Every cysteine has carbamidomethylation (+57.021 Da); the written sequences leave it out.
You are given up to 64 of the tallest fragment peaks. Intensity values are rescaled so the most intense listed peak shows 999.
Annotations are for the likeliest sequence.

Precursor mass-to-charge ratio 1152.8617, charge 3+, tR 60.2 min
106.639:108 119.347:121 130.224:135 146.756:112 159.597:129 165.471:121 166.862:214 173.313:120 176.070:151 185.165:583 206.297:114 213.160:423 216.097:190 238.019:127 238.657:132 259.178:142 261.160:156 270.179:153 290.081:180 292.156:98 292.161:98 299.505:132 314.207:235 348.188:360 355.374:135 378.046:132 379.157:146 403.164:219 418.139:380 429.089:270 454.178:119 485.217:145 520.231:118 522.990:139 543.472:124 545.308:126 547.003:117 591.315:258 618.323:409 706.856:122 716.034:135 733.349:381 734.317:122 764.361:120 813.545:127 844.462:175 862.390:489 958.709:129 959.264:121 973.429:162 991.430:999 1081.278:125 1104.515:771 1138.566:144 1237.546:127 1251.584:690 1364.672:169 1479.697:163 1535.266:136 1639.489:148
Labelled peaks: [(348.188, "y3"), (618.323, "y6"), (733.349, "y7"), (862.390, "y8"), (991.430, "y9"), (1104.515, "y10"), (1251.584, "y11"), (1364.672, "y12"), (1479.697, "y13"), (973.429, "y9-H2O"), (764.361, "b6-NH3")]
Top hit: [+43.0058]-IVTNYFSAHDNDANLQMDIFLEEDGNVNSK (prob. 0.90)
PTMs: carbamylation on the N-terminus
Chemical formula: C148H222N40O54S
Calculated monoisotopic mass: 3455.5576 Da
Matched intensity: 37%
Backbone bonds with an ion: 9 of 29
Species: Homo sapiens
Observed mass: 3455.563 Da
Residues the ladder does not order: I1-M17, G25-V27, N28-K30

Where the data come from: The sample comes from Homo sapiens. The sample: clinical group: histologically normal; time: adult; material: platelets; extract: SDS-PAGE gel protein fractionation; method: gel fractionation, LTQ Orbitrap Velos; fraction: 31. Proteolysis: trypsin. Frag. method: HCD.